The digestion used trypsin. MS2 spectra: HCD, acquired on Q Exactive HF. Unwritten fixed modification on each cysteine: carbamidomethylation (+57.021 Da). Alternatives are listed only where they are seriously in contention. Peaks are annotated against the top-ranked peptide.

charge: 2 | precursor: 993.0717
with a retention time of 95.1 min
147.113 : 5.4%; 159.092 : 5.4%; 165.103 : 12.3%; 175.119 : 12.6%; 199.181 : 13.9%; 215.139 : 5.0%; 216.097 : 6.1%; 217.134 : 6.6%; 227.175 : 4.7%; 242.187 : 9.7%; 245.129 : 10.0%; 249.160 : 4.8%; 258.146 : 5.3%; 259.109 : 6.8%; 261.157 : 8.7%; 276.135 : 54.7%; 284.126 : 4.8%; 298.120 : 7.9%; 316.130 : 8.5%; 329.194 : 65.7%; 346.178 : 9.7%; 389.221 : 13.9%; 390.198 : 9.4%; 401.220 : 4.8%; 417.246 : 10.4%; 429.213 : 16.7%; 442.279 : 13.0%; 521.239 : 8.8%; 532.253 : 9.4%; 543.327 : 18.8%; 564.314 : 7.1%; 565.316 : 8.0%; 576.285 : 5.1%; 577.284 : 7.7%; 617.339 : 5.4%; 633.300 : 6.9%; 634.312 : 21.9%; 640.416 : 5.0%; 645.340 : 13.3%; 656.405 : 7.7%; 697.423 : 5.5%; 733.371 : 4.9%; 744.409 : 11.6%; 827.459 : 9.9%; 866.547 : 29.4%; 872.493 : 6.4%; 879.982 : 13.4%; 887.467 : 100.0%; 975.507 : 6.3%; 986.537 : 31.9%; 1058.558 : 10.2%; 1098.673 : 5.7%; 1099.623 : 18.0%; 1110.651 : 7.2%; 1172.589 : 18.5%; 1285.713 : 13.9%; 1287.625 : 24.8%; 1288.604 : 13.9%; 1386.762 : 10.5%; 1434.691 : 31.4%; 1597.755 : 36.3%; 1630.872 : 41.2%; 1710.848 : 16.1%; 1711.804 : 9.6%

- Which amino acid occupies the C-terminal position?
  K (lysine).

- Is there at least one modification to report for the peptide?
  No, none to report.

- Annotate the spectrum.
  147.113 y1 +K; 390.198 y4 +GGE; 521.239 y5 +M; 887.467 y9; 986.537 y10 +V; 1099.623 y11 +I; 1285.713 y12 +W; 1386.762 y13 +T; 1630.872 y15 +PF; 879.982 y16(2+) +K; 227.175 b2 +LL; 1098.673 b9; 258.146 y2-H2O; 199.181 a2; 346.178 internal-PFT; 401.220 internal-TWI; 532.253 internal-PFTW; 645.340 internal-PFTWI; 744.409 internal-PFTWIV; 159.092 Imm-W

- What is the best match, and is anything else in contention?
  LLKPFTWIVPGVLMGGEK
ID confidence: firm

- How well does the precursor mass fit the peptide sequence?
  The error is +3.5 ppm, given a calculated m/z of 993.0683.